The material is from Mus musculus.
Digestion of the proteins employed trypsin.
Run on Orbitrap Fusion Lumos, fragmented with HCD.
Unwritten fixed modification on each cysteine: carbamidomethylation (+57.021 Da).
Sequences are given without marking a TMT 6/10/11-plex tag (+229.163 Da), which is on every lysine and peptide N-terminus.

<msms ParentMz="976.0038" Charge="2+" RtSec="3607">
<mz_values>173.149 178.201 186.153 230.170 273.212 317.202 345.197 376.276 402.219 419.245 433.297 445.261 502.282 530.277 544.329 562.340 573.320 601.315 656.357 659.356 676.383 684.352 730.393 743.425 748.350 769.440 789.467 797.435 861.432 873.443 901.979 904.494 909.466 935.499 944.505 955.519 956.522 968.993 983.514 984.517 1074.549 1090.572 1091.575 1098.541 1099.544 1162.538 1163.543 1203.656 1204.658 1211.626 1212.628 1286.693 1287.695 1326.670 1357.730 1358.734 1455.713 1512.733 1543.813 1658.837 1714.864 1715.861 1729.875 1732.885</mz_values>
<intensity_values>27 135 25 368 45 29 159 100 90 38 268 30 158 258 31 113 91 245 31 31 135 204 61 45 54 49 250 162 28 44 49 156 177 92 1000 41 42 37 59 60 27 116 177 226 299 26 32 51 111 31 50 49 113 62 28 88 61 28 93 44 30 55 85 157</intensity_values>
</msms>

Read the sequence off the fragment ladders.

With m/z 976.0038 and charge 2+, the precursor has a neutral mass of 1949.993 Da.

y ladder as read from the C-terminus, with water plus a proton (19.018) as the base:
y1 376.276: +357.258 = K(+229.16)
y2 433.297: +57.021 = G
y3 562.340: +129.043 = E
y4 676.383: +114.043 = N
y5 789.467: +113.084 = L/I
y6 904.494: +115.027 = D
y7 1090.572: +186.078 = W
y8 1203.656: +113.084 = L/I
Subtract the last y ion from the whole peptide (MH+): 747.34 = residues left unassigned

Starting from a proton (1.007), the b series reads from the N-terminus:
b1 345.197: +344.190 = D with the terminal +229.16
b2 402.219: +57.022 = G
b3 530.277: +128.058 = Q
b4 601.315: +71.038 = A
b5 748.350: +147.035 = M(+15.99)
b6 861.432: +113.082 = L/I
b8 1162.538: +301.106 = maybe D + W; order not shown

The matched sequence, DGQAM(ox)LWDLNEGK, has a theoretical mass of 1949.992 Da. Telling L from I takes more than these masses.

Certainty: 99%
Ions assigned: 376.276 y1, 433.297 y2, 562.340 y3, 676.383 y4, 789.467 y5, 904.494 y6, 1090.572 y7, 1203.656 y8, 345.197 b1, 402.219 b2, 530.277 b3, 601.315 b4, 748.350 b5, 861.432 b6, 1162.538 b8, 544.329 y3-H2O, 659.356 y4-NH3, 1286.693 y9-CH4SO, 1357.730 y10-CH4SO, 684.352 b5-CH4SO, 797.435 b6-CH4SO, 983.514 b7-CH4SO, 1098.541 b8-CH4SO, 1211.626 b9-CH4SO, 317.202 a1, 502.282 a3, 573.320 a4, 230.170 tag ion, 984.517 b7-CH4SO iso1, 1099.544 b8-CH4SO iso1, 1163.543 b8 iso1